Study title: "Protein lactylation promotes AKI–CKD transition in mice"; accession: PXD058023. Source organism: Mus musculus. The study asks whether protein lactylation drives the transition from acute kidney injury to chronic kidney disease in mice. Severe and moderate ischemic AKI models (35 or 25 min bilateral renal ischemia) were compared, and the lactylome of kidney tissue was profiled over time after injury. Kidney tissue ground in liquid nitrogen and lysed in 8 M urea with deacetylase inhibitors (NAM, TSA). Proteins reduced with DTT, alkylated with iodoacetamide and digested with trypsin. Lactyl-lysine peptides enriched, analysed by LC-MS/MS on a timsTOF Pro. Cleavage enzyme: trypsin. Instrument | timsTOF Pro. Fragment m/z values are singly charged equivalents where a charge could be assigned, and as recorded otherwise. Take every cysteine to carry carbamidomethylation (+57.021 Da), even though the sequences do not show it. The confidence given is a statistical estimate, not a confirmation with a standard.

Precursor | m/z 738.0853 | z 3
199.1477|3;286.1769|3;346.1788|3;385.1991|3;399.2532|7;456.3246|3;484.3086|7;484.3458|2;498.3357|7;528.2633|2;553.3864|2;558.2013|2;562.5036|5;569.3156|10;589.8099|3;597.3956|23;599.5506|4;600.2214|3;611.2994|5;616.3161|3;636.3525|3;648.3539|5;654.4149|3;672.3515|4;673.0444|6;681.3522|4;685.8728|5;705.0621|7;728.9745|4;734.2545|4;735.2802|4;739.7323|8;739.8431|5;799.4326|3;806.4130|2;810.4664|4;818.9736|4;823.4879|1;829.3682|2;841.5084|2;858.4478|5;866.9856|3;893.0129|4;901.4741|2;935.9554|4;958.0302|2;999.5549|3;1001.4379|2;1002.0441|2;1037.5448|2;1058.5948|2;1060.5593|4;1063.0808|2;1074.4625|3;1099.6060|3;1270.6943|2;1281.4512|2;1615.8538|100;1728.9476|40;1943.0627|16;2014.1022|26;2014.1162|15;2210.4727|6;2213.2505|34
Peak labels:
- y5, 569.32
- y7 +IQ, 810.47
- y9 +SY, 1060.56
- y11 +PL, 1270.69
- y14 +PFT, 1615.85
- y15 +L, 1728.95
- y16 +K[hydroxyisobutyryl], 1943.06
- y17 +A, 2014.12
- y18(3+) +V, 705.06
- b2 +VV, 199.15
- b4 +AK[hydroxyisobutyryl], 484.31
- b5 +L, 597.40
- b7 +PF, 841.51
- y14-H2O(2+), 799.43
- internal-AK[hydroxyisobutyryl], 286.18
- internal-PFT, 346.18
Putative peptide: VVAK[hydroxyisobutyryl]LPFTPLSYIQGLSHR (strong, 85%)
Modifications: hydroxyisobutyrylation on K4 | Formula: C104H166N26O27 | Theoretical neutral mass: 2211.2416 Da | Intensity explained: 52% | Backbone bonds with an ion: 10 of 18 | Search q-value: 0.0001 | Source protein: Calcium load-activated calcium channel (Tmco1, Q921L3) | Protein positions: 113-131 | Species: Mus musculus | Precursor neutral mass: 2211.234 Da